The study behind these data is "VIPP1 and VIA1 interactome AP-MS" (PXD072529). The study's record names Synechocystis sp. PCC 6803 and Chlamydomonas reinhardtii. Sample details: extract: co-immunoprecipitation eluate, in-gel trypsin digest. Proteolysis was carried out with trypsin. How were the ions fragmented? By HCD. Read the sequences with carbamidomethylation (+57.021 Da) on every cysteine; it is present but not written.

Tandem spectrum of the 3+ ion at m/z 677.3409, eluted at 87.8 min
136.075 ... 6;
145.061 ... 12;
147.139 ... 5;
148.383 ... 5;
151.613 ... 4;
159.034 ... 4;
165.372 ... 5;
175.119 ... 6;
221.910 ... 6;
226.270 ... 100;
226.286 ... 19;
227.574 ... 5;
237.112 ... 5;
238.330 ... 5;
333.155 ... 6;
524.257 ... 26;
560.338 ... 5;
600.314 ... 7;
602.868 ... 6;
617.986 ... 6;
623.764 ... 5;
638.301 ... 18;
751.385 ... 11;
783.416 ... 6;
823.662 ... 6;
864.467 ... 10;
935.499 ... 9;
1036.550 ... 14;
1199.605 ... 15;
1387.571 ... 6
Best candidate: SGSPANFAVYTALLNPHDR
Assignment confidence: very strong, 99%
PTMs: none | Calculated mass: 2029.0017 Da | Cleavages seen: 9 of 18 | Protein match: Serine hydroxymethyltransferase (CHLRE_06g293950v5, A0A2K3DQH9) | Protein positions: 121-139 | Cleavage: one end was not made by the enzyme
Ion assignments: [(524.257, "y4"), (638.301, "y5"), (1199.605, "y10"), (1036.550, "y9"), (145.061, "b2"), (751.385, "y6"), (864.467, "y7"), (935.499, "y8"), (600.314, "y10^2"), (333.155, "internal ANF"), (175.119, "y1"), (136.075, "imm Y")]